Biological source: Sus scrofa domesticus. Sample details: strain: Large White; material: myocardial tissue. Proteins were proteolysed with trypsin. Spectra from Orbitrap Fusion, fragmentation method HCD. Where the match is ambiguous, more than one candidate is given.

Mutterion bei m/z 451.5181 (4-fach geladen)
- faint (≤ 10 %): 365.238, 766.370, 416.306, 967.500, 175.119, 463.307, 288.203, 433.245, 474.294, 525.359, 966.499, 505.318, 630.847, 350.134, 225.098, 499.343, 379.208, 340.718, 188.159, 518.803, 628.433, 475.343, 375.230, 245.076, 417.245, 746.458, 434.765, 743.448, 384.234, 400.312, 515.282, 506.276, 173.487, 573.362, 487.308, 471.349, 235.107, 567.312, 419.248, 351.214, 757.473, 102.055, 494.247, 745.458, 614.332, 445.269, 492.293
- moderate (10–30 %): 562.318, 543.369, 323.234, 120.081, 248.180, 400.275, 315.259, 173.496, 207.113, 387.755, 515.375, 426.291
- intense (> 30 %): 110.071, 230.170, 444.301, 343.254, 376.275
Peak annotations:
* 376.275 = y1 +K[TMT6plex]
* 323.234 = y3++ +LR
* 387.755 = y4++ +E
* 445.269 = y5++ +D
* 518.803 = y6++ +F
* 562.318 = y7++ +S
* 630.847 = y8++ +H
* 343.254 = b1 +[TMT6plex]-L
* 444.301 = b2 +T
* 543.369 = b3 +V
* 340.718 = b4++ +H
* 384.234 = b5++ +S
* 515.282 = b7++ +FD
* 628.433 = y3-NH3
* 757.473 = y4-NH3
* 426.291 = b2-H2O
* 525.359 = b3-H2O
* 375.230 = b5-H2O++
* 506.276 = b7-H2O++
* 315.259 = a1
* 416.306 = a2
* 515.375 = a3
* 207.113 = internal-SF-CO
* 225.098 = internal-HS
* 235.107 = internal-SF
* 245.076 = internal-DE
* 350.134 = internal-SFD
* 102.055 = imm(E)
* 110.071 = imm(H)
* 120.081 = imm(F)
* 230.170 = tag ion
Possible peptides:
* [TMT6plex]-LTVHSFDELRK[TMT6plex] (0.99)
Mods: a TMT 6/10/11-plex tag on the N-terminus and a TMT 6/10/11-plex tag on K11
Formula: C76[13C]8H137N19[15N]2O22
Calculated monoisotopic mass: 1802.0456 Da
Intensity explained: 74%
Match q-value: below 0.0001
Order taken from the database: L9-R10